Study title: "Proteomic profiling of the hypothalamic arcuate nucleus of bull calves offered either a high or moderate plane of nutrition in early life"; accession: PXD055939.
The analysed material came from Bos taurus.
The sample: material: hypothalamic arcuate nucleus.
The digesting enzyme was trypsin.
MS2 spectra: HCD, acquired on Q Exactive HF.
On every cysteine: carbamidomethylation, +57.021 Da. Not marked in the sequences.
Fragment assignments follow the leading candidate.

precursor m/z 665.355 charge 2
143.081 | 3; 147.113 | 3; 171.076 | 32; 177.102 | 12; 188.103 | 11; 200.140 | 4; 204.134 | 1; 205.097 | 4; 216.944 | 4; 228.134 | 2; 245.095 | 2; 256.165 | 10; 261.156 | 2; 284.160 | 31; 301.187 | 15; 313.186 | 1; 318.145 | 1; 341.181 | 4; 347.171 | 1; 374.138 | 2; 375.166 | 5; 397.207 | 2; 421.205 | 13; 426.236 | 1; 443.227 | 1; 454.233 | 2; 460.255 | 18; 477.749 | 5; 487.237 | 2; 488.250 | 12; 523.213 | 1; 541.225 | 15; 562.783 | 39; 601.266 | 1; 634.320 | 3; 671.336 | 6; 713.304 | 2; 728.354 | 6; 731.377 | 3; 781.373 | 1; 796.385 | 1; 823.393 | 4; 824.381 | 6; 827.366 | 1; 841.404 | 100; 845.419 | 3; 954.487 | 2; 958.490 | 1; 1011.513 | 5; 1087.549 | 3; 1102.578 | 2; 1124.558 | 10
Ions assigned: 147.113 -> y1 | 200.140 -> a2 | 228.134 -> b2 | 1102.578 -> y10
Interpretation: NLNSDDQAIVLK 60%; alternatively something else 40%
Precursor neutral mass: 1328.695 Da